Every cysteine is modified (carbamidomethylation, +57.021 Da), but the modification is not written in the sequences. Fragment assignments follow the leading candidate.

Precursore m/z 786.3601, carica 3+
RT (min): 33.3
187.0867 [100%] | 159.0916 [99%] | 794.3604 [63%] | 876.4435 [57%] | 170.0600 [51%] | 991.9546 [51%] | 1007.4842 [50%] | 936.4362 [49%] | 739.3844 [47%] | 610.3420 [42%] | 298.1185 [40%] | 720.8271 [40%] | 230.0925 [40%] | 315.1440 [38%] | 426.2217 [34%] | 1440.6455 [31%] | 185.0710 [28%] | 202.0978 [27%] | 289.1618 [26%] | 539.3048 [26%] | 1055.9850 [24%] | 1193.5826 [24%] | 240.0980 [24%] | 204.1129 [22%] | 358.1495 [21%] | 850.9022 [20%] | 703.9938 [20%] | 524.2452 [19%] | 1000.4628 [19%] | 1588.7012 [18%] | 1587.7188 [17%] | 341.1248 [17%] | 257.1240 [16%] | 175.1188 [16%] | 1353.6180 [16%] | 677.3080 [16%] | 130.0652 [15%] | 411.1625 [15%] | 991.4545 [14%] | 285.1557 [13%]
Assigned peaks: 175.1188 y1 +R | 289.1618 y2 +N | 426.2217 y3 +H | 539.3048 y4 +L | 610.3420 y5 +A | 739.3844 y6 +E | 876.4435 y7 +H | 1007.4842 y8 +M | 1193.5826 y10 +SV | 1353.6180 y11 +C | 677.3080 y11++ | 1440.6455 y12 +S | 720.8271 y12++ | 1587.7188 y13 +F | 794.3604 y13++ | 850.9022 y14++ +I | 936.4362 y16++ +GN | 1000.4628 y17++ +Q | 230.0925 b1 +(carb)-W | 358.1495 b2 +Q | 991.4545 y17-H2O++ | 991.9546 y17-NH3++ | 1055.9850 y18-NH3++ | 341.1248 b2-NH3 | 202.0978 a1 | 257.1240 int. QQ | 285.1557 int. GNI | 159.0916 immonium W
Call: (carb)-WQQGNIFSCSVMHEALHNR
Estimated probability: 65%
Other candidates: another sequence or form (35%)

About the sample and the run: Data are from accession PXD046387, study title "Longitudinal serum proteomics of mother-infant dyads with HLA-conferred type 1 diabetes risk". The biological source of the sample is Homo sapiens. Serum diluted in 8 M urea, reduced (DTT), alkylated (IAA), trypsin digested, SepPak desalted; 500 ng on EASY-nLC 1200 with 40 cm C18 column, Q Exactive HF, data-dependent top-15 HCD. The sample: material: serum; clinical group: HLA-conferred type 1 diabetes risk; time: time of delivery. Digestion was done with trypsin. MS instrument: Q Exactive HF | fragmentation: HCD.